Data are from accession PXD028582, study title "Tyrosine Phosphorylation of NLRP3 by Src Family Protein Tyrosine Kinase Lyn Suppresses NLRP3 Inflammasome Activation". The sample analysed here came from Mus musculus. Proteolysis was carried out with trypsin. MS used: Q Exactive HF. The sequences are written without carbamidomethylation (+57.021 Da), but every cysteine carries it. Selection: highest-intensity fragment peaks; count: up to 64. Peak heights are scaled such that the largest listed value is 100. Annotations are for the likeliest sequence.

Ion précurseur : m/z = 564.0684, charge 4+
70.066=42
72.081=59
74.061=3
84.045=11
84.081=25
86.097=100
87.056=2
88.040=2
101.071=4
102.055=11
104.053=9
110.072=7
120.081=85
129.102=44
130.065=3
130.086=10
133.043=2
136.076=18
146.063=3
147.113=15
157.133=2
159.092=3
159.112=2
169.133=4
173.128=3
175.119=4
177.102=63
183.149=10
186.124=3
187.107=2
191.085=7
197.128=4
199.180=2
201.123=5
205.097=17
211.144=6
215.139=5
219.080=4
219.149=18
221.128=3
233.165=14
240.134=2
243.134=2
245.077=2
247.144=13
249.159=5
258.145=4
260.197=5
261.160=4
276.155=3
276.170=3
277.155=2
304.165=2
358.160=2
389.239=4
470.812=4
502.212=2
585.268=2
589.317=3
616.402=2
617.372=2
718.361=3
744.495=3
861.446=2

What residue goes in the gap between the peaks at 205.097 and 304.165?
Spacing 99.068 -> valine (V), residue mass 99.068.

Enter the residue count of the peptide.
19 amino acid residues.

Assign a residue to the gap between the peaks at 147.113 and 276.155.
Gap: 129.042 | Match: glutamate (E) | Residue mass: 129.043

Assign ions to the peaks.
y1 = 147.113, y1^2+ = 74.061, y2 = 276.155, y3 = 389.239, y5 = 616.402, y6 = 744.495, y8^2+ = 470.812, b2 = 205.097, b3 = 304.165, b15^3+ = 589.317, y1-H2O = 129.102, y1-NH3 = 130.086, y2-H2O = 258.145, a2 = 177.102, a3 = 276.170, internal PV-CO = 169.133, internal PV = 197.128, internal IT = 215.139, internal FV-CO = 219.149, internal FI-CO = 233.165, internal LE = 243.134, internal ED = 245.077, internal FV = 247.144, internal FI = 261.160, internal KEED = 502.212, immonium P = 70.066, immonium V = 72.081, immonium E-H2O = 84.045, immonium K-NH3 = 84.081, immonium L/I = 86.097, immonium D = 88.040, immonium E = 102.055, immonium F = 120.081

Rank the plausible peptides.
GFVFITFKEEDPVKKVLEK
Posterior probability: 99%
Also possible: -